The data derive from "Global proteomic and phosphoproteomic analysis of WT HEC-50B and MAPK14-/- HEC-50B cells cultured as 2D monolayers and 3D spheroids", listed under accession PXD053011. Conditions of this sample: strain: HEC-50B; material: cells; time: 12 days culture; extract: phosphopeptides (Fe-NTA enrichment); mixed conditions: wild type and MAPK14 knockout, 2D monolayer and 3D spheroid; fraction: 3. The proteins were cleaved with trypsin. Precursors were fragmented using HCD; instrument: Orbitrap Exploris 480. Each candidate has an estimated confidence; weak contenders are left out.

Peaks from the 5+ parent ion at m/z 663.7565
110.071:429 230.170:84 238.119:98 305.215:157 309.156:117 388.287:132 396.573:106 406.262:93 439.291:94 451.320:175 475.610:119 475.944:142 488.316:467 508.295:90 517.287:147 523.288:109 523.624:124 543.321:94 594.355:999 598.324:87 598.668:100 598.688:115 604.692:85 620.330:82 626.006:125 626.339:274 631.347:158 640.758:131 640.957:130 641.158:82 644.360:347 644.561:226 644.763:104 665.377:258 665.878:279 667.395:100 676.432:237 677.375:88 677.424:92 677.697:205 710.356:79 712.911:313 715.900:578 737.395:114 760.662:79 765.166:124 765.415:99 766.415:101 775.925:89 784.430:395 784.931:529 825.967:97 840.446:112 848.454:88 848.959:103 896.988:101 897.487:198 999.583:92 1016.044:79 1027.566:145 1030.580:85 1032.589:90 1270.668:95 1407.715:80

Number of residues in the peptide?
The peptide has 21 residues.

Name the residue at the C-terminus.
Lysine, written K.

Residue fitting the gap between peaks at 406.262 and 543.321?
A difference of 137.059 is observed; it matches histidine (H), residue mass 137.059.

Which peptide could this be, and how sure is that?
[TMTpro]-THK[TMTpro]PDPGT[Phospho]PQHTSSRPPEPQK[TMTpro]
Reliability: 99%

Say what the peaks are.
110.071 immonium H, 305.215 intact tag, 396.573 b(5)+++, 406.262 b(1)+, 451.320 y(1)+, 488.316 b(3)++, 523.288 y(11)+++, 523.624 y(11)+++ isotope, 543.321 b(2)+, 594.355 b(5)++, 598.324 y(13)+++, 665.377 y(9)++, 665.878 y(9)++ isotope, 676.432 y(3)+, 712.911 b(8)-H3PO4++, 715.900 y(10)++, 784.430 y(11)++, 784.931 y(11)++ isotope, 848.454 y(12)++, 848.959 y(12)++ isotope, 896.988 y(13)++, 897.487 y(13)++ isotope, 999.583 y(6)+

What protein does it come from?
Tight junction protein 2 (TJP2, Q9UDY2), residues 1124 to 1144.